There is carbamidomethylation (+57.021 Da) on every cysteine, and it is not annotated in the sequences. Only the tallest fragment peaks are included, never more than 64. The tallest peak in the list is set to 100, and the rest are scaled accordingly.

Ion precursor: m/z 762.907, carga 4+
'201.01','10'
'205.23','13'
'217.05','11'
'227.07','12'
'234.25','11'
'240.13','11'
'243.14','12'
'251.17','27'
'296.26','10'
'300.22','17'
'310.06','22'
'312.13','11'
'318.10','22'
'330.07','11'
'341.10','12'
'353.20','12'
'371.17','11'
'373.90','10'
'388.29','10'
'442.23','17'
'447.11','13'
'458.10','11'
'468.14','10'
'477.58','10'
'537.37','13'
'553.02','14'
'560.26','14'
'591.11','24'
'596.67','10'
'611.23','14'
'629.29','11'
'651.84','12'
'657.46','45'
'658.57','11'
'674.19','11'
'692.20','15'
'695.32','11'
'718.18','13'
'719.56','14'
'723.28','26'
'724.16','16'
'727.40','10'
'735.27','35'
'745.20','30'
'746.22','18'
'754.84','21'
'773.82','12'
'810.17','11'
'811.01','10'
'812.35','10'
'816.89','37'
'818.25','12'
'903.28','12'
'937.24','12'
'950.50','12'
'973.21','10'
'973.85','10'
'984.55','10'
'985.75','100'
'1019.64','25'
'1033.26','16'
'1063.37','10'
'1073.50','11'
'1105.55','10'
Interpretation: ISDVMTKEELVTASVGTTLDEAEKILQK (good, 90%)
Mods: none
Chemical formula: C131H226N32O48S
Calculated monoisotopic mass: 3047.5948 Da
Share of listed intensity explained: 8%
Cleavages seen: 4 of 27
Protein's organism: Bacillus subtilis
Observed mass: 3047.599 Da
Stretches of unproven order: I1-S2, D3-A13, S14-L19, D20-I25, L26-K28
Assignments: 201.01 -> b2; 388.29 -> y3; 629.29 -> y5 or b6-H2O; 816.89 -> y15 2+; 1073.50 -> y9

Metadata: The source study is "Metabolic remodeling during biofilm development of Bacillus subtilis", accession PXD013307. The origin of the sample is Bacillus subtilis subsp. subtilis NCIB 3610 = ATCC 6051 = DSM 10. Sample conditions: strain: NCIB 3610; material: pellicle biofilm cells; time: 32 h. Digestion of the proteins employed trypsin. The data were collected using HCD fragmentation. Fragment tolerance: 0.5 m/z.